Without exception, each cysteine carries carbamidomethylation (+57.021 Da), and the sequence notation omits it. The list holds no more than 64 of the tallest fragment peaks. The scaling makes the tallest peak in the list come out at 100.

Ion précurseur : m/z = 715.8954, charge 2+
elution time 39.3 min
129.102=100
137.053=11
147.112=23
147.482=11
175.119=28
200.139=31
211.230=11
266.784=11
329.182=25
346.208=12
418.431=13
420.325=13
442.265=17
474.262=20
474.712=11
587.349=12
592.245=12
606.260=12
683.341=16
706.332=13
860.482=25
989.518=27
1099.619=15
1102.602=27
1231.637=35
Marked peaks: 147.112 (y1+), 346.208 (y3+), 474.262 (y4+), 587.349 (y5+), 860.482 (y8+), 989.518 (y9+), 1102.602 (y10+), 1231.637 (y11+), 200.139 (b2+), 329.182 (b3+), 442.265 (b4+), 129.102 (y1-H2O+)
Top hit: AKELESSVLQAQK
Posterior probability: 99%
Intensity explained: 67%
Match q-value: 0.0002
Residues the ladder does not order: A1-K2, S6-V8, A11-Q12

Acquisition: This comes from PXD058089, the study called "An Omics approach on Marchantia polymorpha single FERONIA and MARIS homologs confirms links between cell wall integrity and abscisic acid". Sample organism: Marchantia polymorpha. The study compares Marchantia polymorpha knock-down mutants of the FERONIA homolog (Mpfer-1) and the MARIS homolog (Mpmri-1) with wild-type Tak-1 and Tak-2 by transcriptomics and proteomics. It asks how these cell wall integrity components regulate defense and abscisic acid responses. The sample: run type: fraction series; material: thallus with rhizoids; pooled conditions: Tak-1, Tak-2, Mpfer-1, Mpmri-1; extract: strong cation exchange fractionation; fraction: SCX fraction 8. Protease used: trypsin. Instrument: Q Exactive Plus (fragmentation by HCD).